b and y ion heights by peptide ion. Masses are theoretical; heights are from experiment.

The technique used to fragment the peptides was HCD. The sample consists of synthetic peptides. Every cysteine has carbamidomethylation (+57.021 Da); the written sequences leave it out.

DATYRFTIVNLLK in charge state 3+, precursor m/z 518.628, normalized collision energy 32
<pre>
147.113 : 260 <y1>
187.071 : 310 <b2>
187.144 : 40 <y3 2+>
244.166 : 20 <y4 2+>
260.197 : 210 <y2>
288.119 : 40 <b3>
293.700 : 10 <y5 2+>
373.281 : 80 <y3>
487.324 : 190 <y4>
534.280 : 10 <b9 2+>
552.350 : 80 <y9 2+>
586.392 : 330 <y5>
607.283 : 30 <b5>
633.882 : 390 <y10 2+>
684.406 : 999 <y11 2+>
699.476 : 120 <y6>
719.924 : 60 <y12 2+>
754.352 : 20 <b6>
800.524 : 50 <y7>
855.400 : 70 <b7>
947.592 : 40 <y8>
968.484 : 30 <b8>
1067.552 : 10 <b9>
</pre>

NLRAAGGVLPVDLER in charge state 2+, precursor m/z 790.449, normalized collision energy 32
<pre>
175.119 : 666 <y1>
417.246 : 999 <y3>
728.394 : 333 <y6>
852.505 : 500 <b9>
1054.589 : 333 <y10>
1125.626 : 166 <y11>
1163.653 : 999 <b12>
1196.663 : 500 <y12>
1405.780 : 333 <b14>
</pre>

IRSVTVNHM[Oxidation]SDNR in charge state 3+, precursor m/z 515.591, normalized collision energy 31
<pre>
175.119 : 60 <y1>
270.192 : 40 <b2>
289.162 : 999 <y2>
388.161 : 210 <y6 2+>
404.189 : 60 <y3>
445.183 : 60 <y7 2+>
454.259 : 360 <b8 2+>
456.293 : 40 <b4>
491.221 : 450 <y4>
527.777 : 130 <b9 2+>
545.241 : 10 <y9 2+>
557.341 : 190 <b5>
571.293 : 20 <b10 2+>
628.806 : 300 <b11 2+>
638.256 : 310 <y5>
656.409 : 250 <b6>
770.452 : 829 <b7>
775.315 : 90 <y6>
889.358 : 30 <y7>
907.511 : 40 <b8>
</pre>

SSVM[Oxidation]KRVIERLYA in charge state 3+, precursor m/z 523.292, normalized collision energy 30
<pre>
175.071 : 280 <b2>
253.118 : 40 <y2>
274.140 : 40 <b3>
353.189 : 80 <b6 2+>
402.723 : 30 <b7 2+>
421.175 : 20 <b4>
432.253 : 50 <y7 2+>
459.266 : 50 <b8 2+>
510.303 : 160 <y8 2+>
522.303 : 40 <y4>
523.787 : 130 <b9 2+>
574.351 : 360 <y9 2+>
647.869 : 839 <y10 2+>
651.346 : 110 <y5>
658.379 : 20 <b11 2+>
697.403 : 999 <y11 2+>
739.911 : 20 <b12 2+>
740.919 : 340 <y12 2+>
764.430 : 60 <y6>
863.499 : 60 <y7>
</pre>

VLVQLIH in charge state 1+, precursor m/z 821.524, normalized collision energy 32
<pre>
156.077 : 999 <y1>
213.160 : 759 <b2>
269.161 : 629 <y2>
312.228 : 390 <b3>
382.245 : 270 <y3>
440.287 : 799 <b4>
510.303 : 130 <y4>
553.371 : 889 <b5>
609.372 : 110 <y5>
666.455 : 130 <b6>
722.456 : 60 <y6>
</pre>

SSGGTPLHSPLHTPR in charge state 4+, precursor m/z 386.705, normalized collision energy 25
<pre>
175.071 : 470 <b2>
175.119 : 170 <y1>
255.643 : 210 <y4 2+>
272.172 : 180 <y2>
315.507 : 60 <y8 3+>
360.711 : 80 <y6 2+>
373.219 : 240 <y3>
385.552 : 959 <y10 3+>
404.227 : 270 <y7 2+>
419.235 : 120 <y11 3+>
457.249 : 240 <y13 3+>
472.757 : 729 <y8 2+>
486.260 : 110 <y14 3+>
510.278 : 280 <y4>
529.299 : 160 <y9 2+>
577.825 : 999 <y10 2+>
628.349 : 70 <y11 2+>
656.860 : 110 <y12 2+>
685.370 : 70 <y13 2+>
720.415 : 420 <y6>
807.447 : 330 <y7>
944.506 : 110 <y8>
</pre>

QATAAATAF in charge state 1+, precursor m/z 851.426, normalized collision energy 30
<pre>
200.103 : 83 <b2>
237.123 : 111 <y2>
301.151 : 305 <b3>
372.188 : 708 <b4>
443.225 : 999 <b5>
514.262 : 486 <b6>
615.310 : 180 <b7>
</pre>